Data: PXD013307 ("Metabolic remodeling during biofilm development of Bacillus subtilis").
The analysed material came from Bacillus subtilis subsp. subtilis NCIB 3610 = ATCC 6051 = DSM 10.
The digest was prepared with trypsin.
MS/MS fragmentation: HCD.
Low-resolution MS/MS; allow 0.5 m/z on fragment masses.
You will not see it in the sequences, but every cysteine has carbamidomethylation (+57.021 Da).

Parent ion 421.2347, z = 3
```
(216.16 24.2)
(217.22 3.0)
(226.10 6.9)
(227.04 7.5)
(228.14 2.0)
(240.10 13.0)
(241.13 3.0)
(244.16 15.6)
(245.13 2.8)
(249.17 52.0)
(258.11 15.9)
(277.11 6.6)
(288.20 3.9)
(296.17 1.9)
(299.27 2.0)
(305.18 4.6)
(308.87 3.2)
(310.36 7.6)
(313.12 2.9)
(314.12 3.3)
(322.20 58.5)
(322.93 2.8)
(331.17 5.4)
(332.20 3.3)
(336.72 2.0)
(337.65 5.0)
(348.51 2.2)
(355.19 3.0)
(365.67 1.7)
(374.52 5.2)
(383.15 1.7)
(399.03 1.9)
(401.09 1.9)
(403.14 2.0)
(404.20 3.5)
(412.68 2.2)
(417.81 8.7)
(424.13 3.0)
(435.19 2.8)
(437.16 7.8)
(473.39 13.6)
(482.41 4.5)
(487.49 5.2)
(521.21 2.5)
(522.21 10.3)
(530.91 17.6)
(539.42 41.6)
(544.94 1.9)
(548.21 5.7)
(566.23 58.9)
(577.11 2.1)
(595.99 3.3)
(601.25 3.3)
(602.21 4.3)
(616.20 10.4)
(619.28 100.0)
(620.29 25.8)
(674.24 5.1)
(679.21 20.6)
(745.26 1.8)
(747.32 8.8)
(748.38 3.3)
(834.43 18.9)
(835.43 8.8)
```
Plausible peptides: {"AINESKPSFIR": 0.99}
PTMs: none
Elemental formula: C56H92N16O17
Monoisotopic mass: 1260.6826 Da
Error: -0.3 ppm
Explained intensity: 57%
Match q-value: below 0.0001
Source protein: Carboxypeptidase 1 (ypwA, P50848)
Taxon: Bacillus subtilis
Precursor neutral mass: 1260.682 Da
Ions assigned: y5 = 619.28, b6++ = 322.20, b5-H2O++ = 249.17, y9++ = 539.42, y5 isotope = 620.29, y7 = 834.43, b5++ = 258.11, y8-H2O++ = 473.39, y4 = 522.21, y6 = 747.32, y7 isotope = 835.43, y7++ = 417.81, y5++ = 310.36, y8++ = 482.41, y2 = 288.20, y6 isotope = 748.38, y10++ = 595.99, y3 = 435.19